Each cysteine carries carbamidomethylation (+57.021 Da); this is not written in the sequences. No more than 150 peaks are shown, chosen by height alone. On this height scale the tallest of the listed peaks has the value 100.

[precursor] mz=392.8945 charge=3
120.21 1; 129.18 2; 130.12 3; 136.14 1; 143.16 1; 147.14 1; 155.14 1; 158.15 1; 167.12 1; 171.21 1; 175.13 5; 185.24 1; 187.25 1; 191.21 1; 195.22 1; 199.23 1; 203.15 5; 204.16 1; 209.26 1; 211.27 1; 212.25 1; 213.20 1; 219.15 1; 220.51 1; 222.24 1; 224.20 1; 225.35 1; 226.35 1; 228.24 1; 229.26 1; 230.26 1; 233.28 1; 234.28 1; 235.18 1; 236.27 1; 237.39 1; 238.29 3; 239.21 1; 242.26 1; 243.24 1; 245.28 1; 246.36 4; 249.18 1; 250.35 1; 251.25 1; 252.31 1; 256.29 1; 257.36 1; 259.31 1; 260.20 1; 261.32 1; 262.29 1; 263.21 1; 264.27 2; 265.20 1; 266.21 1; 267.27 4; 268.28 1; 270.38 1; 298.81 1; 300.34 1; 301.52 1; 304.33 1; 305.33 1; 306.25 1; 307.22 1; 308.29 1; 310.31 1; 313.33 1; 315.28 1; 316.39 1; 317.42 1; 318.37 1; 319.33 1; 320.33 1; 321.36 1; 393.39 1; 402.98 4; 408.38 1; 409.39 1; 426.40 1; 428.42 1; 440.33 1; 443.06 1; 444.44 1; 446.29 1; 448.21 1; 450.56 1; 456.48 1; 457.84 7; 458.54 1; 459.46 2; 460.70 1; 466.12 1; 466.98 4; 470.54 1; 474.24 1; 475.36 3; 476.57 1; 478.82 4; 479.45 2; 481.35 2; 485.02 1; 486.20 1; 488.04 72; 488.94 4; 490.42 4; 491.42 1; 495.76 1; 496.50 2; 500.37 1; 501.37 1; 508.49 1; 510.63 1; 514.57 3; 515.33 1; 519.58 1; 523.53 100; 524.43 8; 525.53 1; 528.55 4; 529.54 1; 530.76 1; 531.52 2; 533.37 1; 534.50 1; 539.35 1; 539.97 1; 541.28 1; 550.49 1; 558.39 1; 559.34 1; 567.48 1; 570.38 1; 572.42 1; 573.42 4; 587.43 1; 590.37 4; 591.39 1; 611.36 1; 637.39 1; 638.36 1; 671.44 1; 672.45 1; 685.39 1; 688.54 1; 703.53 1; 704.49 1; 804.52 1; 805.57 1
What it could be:
1. MAGLTLDSLKK [99%]
Modifications: none
Monoisotopic mass: 1175.6584 Da
Error: +2.8 ppm
Matched intensity: 60%
Bond coverage: 6 of 10
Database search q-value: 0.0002
Precursor neutral mass: 1175.662 Da
Order not shown by the fragments: T5-L6, S8-K11
Interpreted peaks: y(4) = 475.36; y(5) = 590.37; y(7)++ = 402.98; y(8)++ = 459.46; y(9)++ = 488.04; y(10)++ = 523.53; b(2) = 203.15; y(1)-NH3 = 130.12; y(5)-NH3 = 573.42; y(9)-H2O++ = 478.82; a(2) = 175.13; y(5) M+1 = 591.39

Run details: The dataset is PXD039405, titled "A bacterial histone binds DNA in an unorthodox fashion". Digestion enzyme: trypsin. For these spectra the fragmentation method was CID. MS2 resolution: low (0.5 m/z tolerance).